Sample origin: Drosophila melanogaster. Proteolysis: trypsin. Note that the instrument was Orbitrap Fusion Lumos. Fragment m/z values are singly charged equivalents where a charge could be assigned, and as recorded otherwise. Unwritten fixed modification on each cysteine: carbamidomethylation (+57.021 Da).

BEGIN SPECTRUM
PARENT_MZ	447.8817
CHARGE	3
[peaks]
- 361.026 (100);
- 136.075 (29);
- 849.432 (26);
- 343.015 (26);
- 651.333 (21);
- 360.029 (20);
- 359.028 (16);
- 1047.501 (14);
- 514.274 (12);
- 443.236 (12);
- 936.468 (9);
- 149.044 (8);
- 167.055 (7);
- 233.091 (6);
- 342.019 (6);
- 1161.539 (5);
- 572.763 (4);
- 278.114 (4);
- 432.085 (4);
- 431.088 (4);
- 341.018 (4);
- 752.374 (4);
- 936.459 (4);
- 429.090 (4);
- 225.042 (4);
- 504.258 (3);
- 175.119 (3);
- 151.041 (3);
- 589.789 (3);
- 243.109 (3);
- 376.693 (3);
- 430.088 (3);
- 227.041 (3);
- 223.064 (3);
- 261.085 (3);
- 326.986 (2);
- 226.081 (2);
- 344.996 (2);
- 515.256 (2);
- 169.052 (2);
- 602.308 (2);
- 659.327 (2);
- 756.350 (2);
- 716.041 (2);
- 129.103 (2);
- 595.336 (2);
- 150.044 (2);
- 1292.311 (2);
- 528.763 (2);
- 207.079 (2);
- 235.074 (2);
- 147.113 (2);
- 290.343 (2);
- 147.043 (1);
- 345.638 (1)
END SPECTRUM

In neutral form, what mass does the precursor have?
Subtract 1.00728 from the m/z and multiply the result by 3: 1340.623 Da.

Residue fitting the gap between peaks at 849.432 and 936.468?
The distance between the peaks is 87.036, which fits the residue mass of serine (S), 87.032.

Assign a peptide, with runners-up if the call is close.
YNQSPTHAGGGPR
Reliability: 99%
Also possible: none close

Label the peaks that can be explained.
175.119,y1
443.236,y5
514.274,y6
651.333,y7
752.374,y8
376.693,y8(2+)
849.432,y9
936.468,y10
589.789,y12(2+)
278.114,b2
1047.501,y11-NH3
1161.539,y12-NH3
261.085,b2-NH3
243.109,internal AGGG
136.075,immonium Y

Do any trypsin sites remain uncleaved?
The peptide contains none.

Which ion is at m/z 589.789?
m/z 589.789 is assigned as y12(2+), that is, the last 12 residues (NQSPTHAGGGPR), charge 2+.

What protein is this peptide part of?
RE28271p (Dmel\CG5726, Q7JRH5), residues 661 to 673 (other genes whose proteins hold it: 1).

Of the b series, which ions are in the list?
b2.